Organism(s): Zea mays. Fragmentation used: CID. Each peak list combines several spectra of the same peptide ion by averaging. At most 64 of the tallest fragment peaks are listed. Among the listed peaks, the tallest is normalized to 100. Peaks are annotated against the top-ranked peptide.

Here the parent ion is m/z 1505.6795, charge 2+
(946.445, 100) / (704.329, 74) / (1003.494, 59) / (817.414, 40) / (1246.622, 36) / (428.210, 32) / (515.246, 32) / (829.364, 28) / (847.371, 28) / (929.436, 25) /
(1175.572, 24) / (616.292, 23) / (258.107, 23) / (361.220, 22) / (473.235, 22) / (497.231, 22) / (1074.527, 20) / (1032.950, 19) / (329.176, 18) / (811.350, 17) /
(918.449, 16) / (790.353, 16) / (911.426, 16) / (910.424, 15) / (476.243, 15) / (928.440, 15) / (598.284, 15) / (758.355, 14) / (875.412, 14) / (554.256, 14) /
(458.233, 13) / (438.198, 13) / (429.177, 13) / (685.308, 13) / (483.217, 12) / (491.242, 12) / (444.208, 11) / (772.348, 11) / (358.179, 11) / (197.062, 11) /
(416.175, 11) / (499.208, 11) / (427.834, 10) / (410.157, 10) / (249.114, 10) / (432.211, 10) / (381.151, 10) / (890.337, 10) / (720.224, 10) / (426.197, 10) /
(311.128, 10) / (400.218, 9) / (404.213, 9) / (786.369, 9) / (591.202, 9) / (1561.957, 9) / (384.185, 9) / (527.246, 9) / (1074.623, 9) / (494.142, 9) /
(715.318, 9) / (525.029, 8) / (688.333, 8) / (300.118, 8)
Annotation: b3 258.11; y3 361.22; a5 400.22; NN(deam)SV internal 416.18; b5 428.21; y4-H2O 458.23; y4 476.24; C(cam)MSD internal 494.14; b6-H2O 497.23; b6 515.25; b7-H2O 598.28; b7 616.29; b8-H2O 685.31; y6 704.33; PC(cam)MSDE internal 720.22; b9-H2O 772.35; y14-H2O²⁺ 786.37; b9 790.35; y7 817.41; b10-H2O 829.36; b10 847.37; a11 918.45; b11-H2O 928.44; b11 946.45; y8 1003.49; y18²⁺ 1032.95; y9 1074.53; y10 1175.57; y11 1246.62
Interpretation: AADVASTSSGVPC(cam)MSDEVATAWLNNN(deam)SVR [strong]
Theoretical neutral mass: 3009.3444 Da | Share of listed intensity explained: 64%